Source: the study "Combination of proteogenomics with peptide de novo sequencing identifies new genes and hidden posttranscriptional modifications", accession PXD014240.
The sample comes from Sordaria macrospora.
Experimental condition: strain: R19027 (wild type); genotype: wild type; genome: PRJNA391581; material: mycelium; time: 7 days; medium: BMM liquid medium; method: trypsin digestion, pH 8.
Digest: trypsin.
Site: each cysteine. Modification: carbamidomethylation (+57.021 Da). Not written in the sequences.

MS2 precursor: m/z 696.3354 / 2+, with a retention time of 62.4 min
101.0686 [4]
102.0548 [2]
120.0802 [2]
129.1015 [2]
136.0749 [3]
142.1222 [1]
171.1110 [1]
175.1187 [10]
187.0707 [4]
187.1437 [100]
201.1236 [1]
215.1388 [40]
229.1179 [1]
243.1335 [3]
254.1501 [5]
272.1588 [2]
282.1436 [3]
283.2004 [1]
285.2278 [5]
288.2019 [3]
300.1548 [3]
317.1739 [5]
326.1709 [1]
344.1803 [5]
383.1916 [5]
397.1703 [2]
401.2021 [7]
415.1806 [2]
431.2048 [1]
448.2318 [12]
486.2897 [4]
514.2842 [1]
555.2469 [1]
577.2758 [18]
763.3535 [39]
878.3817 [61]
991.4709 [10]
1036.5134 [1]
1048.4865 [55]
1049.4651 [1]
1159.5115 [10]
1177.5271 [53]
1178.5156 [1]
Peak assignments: a2 at 187.1437, y6 at 878.3817, y8 at 1048.4865, y9 at 1177.5271, b2 at 215.1388, y5 at 763.3535, y4 at 577.2758, y3 at 448.2318, y9-H2O at 1159.5115, y1 at 175.1187, y7 at 991.4709, b4 at 401.2021, b4-H2O at 383.1916, b3 at 344.1803, internal EG at 187.0707, a5 at 486.2897, internal LE at 243.1335, y2 at 288.2019, internal LEG at 300.1548, internal LEG-H2O at 282.1436, internal EGID at 415.1806, Imm-E at 102.0548, internal ID at 229.1179, y3-NH3 at 431.2048, b3-H2O at 326.1709, internal ID-CO at 201.1236, internal GI at 171.1110, b5 at 514.2842
Interpretation: TLEGIDWECIR
Estimated probability: 99%
Lower-ranked matches: -
Modifications: only the fixed ones
Formula: C60H94N16O20S
Calculated monoisotopic mass: 1390.6551 Da
Error: +0.8 ppm
Cleavages seen: 9 of 10
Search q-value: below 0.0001
Protein's organism: Sordaria macrospora
Measured neutral mass: 1390.656 Da